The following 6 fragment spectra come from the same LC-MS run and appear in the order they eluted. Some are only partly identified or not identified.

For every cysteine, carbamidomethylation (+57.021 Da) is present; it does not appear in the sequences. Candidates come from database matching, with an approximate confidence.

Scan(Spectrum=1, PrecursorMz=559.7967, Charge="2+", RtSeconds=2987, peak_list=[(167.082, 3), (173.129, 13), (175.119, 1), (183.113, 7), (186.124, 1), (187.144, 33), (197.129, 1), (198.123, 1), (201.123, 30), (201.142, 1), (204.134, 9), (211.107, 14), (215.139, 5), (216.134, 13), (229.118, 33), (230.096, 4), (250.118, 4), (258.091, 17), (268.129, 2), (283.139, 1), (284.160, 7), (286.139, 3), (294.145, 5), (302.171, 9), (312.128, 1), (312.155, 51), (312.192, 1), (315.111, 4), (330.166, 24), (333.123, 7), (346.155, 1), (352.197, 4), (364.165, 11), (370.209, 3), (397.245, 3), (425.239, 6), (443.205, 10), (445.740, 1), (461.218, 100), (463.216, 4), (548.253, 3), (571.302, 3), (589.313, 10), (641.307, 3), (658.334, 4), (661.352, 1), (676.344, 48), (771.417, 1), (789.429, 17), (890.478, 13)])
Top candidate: [+27.9949]-TVTISKPCGK
Conf.: 0.90
Peak labels: y2-H2O at 186.124, int(TI-CO) at 187.144, int(TI-H2O) at 197.129, int(SK-H2O) at 198.123, a2 at 201.123, y2 at 204.134, b2-H2O at 211.107, int(TI) at 215.139, int(SK) at 216.134, b2 at 229.118, int(PC-CO) at 230.096, int(PC) at 258.091, a3 at 302.171, b3-H2O at 312.155, int(PCG) at 315.111, b3 at 330.166, y3-H2O at 346.155, y3 at 364.165, b4-H2O at 425.239, y4-H2O at 443.205, y8++ at 445.740, y4 at 461.218, y5 at 589.313, y6-H2O at 658.334, y6 at 676.344, y7-H2O at 771.417, y7 at 789.429, y8 at 890.478

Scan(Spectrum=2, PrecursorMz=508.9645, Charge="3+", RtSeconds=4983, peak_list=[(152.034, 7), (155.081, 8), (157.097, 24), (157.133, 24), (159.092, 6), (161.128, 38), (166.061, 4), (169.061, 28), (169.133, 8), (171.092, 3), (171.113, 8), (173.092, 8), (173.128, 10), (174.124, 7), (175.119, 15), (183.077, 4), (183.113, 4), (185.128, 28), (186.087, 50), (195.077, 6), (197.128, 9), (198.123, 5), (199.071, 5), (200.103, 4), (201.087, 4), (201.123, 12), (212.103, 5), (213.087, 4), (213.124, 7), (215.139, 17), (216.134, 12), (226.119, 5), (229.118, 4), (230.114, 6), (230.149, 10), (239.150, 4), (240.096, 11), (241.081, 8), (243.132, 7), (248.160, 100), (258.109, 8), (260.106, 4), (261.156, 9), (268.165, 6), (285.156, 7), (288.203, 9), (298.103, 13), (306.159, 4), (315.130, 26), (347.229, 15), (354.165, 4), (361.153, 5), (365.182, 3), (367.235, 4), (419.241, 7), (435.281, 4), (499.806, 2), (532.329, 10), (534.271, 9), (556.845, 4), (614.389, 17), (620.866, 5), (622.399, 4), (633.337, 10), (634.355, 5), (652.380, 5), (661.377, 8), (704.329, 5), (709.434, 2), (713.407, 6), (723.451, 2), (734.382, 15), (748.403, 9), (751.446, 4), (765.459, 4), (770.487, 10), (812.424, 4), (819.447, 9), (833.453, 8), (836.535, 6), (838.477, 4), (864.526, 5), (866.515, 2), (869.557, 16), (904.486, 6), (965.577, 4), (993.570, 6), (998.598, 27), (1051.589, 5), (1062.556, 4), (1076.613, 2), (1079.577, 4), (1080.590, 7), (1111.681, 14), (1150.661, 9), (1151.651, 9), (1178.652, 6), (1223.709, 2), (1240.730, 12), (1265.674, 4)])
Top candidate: none found

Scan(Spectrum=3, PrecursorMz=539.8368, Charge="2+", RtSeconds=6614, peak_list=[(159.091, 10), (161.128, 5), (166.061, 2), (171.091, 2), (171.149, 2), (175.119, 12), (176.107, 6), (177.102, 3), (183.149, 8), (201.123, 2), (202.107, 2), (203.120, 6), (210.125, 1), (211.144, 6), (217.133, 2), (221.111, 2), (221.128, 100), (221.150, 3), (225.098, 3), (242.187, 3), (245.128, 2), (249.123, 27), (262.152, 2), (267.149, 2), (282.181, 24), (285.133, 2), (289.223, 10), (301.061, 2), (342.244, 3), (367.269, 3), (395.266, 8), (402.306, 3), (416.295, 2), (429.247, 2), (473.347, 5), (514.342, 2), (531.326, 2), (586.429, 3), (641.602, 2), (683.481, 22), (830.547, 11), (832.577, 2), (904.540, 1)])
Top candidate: TFFPLALKK[+14.0157]
Conf.: 0.50
Runners-up: TFFPLALK[+14.0157]K - 0.40
Peak labels (top candidate): y1 at 161.128, int(PL-CO) at 183.149, int(PL) at 211.144, int(FP-CO) at 217.133, a2 at 221.128, int(LK) at 242.187, int(FP) at 245.128, b2 at 249.123, int(PLA) at 282.181, y2 at 289.223, y6++ at 342.244, int(PLAL) at 395.266, y3 at 402.306, int(FPLA) at 429.247, y4 at 473.347, precursor-NH3++ at 531.326, y5 at 586.429, y6 at 683.481, y7 at 830.547

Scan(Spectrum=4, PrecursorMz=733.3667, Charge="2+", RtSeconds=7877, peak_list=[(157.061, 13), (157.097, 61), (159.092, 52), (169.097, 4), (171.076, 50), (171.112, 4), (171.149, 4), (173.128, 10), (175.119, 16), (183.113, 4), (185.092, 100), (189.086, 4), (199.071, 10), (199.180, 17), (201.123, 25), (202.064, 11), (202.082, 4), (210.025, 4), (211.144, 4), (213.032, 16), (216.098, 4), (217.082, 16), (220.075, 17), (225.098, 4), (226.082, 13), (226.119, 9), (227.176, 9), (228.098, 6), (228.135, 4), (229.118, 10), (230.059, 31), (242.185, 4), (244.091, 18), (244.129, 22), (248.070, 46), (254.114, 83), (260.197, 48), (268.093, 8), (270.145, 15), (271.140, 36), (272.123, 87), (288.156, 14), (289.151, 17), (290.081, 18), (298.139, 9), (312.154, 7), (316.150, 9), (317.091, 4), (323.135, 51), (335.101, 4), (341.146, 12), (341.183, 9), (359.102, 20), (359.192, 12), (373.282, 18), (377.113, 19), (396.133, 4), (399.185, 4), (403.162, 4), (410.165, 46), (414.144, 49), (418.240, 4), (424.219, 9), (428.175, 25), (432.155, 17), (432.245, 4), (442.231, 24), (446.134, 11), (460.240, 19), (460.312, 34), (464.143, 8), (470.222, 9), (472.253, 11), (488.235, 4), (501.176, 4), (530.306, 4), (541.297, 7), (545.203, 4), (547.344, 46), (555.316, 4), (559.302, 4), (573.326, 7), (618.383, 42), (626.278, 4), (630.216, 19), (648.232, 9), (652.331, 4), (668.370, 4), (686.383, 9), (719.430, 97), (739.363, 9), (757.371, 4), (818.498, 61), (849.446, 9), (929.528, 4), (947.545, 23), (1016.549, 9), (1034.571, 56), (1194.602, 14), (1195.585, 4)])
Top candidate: [+27.9949]-GVSCSEVTASSLIK
Conf.: 0.85
Runners-up: anything else - 0.15
Peak labels: a2 at 157.097, int(VT-CO) at 173.128, int(VT-H2O) at 183.113, b2 at 185.092, int(SE-CO) at 189.086, int(SE-H2O) at 199.071, int(LI-CO) at 199.180, int(VT) at 201.123, int(SE) at 217.082, int(SC-CO) at 220.075, int(LI) at 227.176, int(EV) at 229.118, int(SC-H2O) at 230.059, y2-H2O at 242.185, a3 at 244.129, int(SC) at 248.070, b3-H2O at 254.114, y2 at 260.197, int(SSL-H2O) at 270.145, b3 at 272.123, int(SSL) at 288.156, int(SEV-H2O) at 298.139, int(SEV) at 316.150, int(SCS-H2O) at 317.091, int(SCS) at 335.101, int(CSE-H2O) at 359.102, int(VTAS) at 359.192, y3 at 373.282, int(CSE) at 377.113, b4-H2O at 414.144, b4 at 432.155, y4 at 460.312, int(SCSE) at 464.143, b5-H2O at 501.176, y5 at 547.344, y6 at 618.383, b6-H2O at 630.216, b6 at 648.232, y7 at 719.430, y8 at 818.498, y9-H2O at 929.528, y9 at 947.545, y10 at 1034.571, y11 at 1194.602

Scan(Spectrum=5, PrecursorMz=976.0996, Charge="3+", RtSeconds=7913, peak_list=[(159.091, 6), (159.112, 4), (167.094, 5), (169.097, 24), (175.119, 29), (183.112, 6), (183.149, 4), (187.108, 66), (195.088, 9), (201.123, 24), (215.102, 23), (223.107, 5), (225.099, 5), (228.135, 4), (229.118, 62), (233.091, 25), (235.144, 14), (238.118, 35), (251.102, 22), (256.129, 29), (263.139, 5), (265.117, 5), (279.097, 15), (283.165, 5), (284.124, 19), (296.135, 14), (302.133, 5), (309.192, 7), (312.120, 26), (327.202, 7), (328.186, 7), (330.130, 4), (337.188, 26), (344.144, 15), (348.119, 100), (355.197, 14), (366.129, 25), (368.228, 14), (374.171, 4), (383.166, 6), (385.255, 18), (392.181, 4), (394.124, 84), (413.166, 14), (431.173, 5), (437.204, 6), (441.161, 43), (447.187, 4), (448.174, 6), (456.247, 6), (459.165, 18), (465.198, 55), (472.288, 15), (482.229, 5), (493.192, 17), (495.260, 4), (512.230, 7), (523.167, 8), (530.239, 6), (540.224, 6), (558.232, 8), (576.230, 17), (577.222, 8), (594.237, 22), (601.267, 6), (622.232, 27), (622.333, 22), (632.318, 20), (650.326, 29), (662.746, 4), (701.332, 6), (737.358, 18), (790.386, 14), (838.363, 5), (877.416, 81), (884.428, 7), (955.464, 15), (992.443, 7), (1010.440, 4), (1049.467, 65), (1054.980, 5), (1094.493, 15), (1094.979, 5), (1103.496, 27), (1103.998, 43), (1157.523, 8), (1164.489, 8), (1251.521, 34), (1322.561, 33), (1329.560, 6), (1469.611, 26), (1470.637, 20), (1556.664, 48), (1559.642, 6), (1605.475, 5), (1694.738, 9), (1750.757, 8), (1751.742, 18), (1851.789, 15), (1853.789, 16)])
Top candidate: none found

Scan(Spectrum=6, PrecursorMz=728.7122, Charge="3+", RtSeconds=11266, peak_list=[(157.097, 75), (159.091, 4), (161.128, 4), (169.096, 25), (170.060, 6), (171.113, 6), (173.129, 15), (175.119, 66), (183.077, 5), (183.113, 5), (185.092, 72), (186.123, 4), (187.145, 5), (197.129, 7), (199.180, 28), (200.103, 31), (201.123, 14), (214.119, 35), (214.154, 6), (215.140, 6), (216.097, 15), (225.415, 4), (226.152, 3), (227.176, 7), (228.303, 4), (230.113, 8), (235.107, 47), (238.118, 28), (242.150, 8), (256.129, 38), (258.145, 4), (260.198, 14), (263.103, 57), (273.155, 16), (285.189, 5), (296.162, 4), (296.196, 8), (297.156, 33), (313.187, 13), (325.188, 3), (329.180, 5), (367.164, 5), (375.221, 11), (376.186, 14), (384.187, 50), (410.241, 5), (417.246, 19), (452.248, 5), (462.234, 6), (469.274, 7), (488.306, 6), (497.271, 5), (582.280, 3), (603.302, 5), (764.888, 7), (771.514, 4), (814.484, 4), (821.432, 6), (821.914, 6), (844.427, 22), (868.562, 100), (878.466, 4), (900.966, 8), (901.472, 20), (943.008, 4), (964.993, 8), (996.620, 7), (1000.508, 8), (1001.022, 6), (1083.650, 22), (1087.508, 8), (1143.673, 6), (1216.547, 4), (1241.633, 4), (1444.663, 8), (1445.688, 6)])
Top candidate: SPAQILIS[+27.9949]LESEERGELER
Conf.: 0.35
Runners-up: anything else - 0.65
Peak labels: a2 at 157.097, y1 at 175.119, b2 at 185.092, b3-H2O at 238.118, b3 at 256.129, int(PAQ) at 297.156, int(AQI) at 313.187, b4-NH3 at 367.164, b4 at 384.187, int(PAQI) at 410.241, y3 at 417.246, a5 at 469.274, b5 at 497.271, y5 at 603.302, b8-NH3 at 821.432, y14++ at 844.427, y15++ at 900.966, y16++ at 964.993, y17++ at 1000.508, y9-NH3 at 1087.508, y10-NH3 at 1216.547, y12-NH3 at 1444.663

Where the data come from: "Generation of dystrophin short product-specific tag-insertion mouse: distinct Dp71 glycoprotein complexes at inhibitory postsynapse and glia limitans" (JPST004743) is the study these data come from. The analysed material came from Mus musculus. Digestion protease: trypsin. Acquired on Q Exactive with HCD.